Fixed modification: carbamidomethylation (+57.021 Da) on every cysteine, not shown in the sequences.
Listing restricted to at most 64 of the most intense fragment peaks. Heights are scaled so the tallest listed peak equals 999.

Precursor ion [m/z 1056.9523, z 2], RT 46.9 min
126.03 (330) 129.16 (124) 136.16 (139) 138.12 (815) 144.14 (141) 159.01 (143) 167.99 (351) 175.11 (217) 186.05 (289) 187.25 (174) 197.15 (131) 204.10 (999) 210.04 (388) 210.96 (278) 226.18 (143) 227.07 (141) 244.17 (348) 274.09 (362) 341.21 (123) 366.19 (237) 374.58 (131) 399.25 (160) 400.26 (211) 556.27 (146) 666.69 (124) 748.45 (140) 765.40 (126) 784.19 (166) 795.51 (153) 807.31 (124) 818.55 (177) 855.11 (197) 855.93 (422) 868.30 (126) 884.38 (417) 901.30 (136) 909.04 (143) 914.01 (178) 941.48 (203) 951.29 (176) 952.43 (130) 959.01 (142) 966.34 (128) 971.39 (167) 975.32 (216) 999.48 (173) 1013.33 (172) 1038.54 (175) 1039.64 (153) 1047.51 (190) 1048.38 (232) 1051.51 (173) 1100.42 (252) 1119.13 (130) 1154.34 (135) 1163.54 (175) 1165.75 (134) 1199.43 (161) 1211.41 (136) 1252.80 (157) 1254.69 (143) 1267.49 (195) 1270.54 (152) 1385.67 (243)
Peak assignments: no assignments
Sequence: no confident match

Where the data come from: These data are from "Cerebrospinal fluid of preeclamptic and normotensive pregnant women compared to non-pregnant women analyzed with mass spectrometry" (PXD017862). The sample is from Homo sapiens. The sample: material: cerebrospinal fluid. Enzymatic digestion was performed using trypsin. Tandem mass spectra were obtained on Orbitrap Fusion Lumos by means of HCD fragmentation. Fragment tolerance: 0.5 m/z.